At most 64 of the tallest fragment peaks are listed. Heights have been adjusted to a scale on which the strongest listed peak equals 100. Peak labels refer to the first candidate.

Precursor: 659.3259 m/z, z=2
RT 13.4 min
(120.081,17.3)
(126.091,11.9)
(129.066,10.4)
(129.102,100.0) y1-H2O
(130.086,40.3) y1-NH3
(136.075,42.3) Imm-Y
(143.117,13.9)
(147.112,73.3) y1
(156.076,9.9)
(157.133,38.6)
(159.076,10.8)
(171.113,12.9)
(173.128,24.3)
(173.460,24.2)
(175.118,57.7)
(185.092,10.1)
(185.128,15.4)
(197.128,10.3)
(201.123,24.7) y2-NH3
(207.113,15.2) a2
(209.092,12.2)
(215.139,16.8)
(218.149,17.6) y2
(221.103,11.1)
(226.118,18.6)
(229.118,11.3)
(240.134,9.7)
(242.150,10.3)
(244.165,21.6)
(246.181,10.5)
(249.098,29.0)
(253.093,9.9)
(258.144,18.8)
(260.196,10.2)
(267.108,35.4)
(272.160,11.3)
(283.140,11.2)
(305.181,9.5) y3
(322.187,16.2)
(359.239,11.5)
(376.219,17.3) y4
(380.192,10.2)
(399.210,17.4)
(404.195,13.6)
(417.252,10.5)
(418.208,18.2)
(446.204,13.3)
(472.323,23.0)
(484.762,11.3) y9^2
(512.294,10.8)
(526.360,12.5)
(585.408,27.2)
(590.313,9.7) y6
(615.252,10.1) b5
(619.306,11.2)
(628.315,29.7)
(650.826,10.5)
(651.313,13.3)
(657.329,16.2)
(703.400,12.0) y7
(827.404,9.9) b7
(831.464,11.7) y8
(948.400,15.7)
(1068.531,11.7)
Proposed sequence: AYDHQLVDASAK
Confidence: 0.99
Modified residues: none
Mass error: +0.9 ppm
Intensity explained: 33%
Bond coverage: 9 of 11
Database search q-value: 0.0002
Measured neutral mass: 1316.637 Da
Residues the ladder does not order: A1-D3

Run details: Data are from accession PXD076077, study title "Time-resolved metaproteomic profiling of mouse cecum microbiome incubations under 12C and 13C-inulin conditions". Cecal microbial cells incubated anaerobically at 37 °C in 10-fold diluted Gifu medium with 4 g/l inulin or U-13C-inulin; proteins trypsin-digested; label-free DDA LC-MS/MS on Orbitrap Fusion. Digested with trypsin. Fragmentation by HCD; spectra measured on Orbitrap Fusion.